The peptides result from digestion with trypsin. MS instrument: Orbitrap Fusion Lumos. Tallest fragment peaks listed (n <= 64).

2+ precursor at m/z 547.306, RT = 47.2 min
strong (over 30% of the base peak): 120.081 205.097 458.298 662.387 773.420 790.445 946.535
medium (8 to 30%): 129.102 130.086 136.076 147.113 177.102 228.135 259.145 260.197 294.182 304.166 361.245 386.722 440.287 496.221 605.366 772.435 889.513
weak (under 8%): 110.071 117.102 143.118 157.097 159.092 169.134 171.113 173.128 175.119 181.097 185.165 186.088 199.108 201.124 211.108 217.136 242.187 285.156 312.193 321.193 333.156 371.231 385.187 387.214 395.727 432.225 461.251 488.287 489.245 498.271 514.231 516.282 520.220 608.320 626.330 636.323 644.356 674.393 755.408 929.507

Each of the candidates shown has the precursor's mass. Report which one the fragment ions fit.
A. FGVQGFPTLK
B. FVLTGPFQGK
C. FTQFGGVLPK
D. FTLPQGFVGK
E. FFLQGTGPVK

Answer: A, FGVQGFPTLK. Matched ions (b and y): 14 for A, 2 for B, 2 for C, 2 for D and 2 for E.

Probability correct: 99%
Ions assigned:
mz,ion
120.081,F immonium
129.102,y1-H2O+
130.086,y1-NH3+
147.113,y1+
157.097,internal-GV
171.113,internal-PT-CO
177.102,a2+
181.097,internal-PT-H2O
186.088,internal-QG
199.108,internal-PT
205.097,b2+
228.135,internal-VQ
242.187,y2-H2O+
260.197,y2+
285.156,internal-GVQ
294.182,y5-H2O++
304.166,b3+
312.193,internal-PTL
333.156,internal-QGF
361.245,y3+
386.722,y7-H2O++
387.214,y7-NH3++
395.727,y7++
432.225,b4+
440.287,y4-H2O+
458.298,y4+
461.251,a5+
489.245,b5+
605.366,y5+
662.387,y6+
772.435,y7-H2O+
773.420,y7-NH3+
790.445,y7+
889.513,y8+
929.507,y9-NH3+
946.535,y9+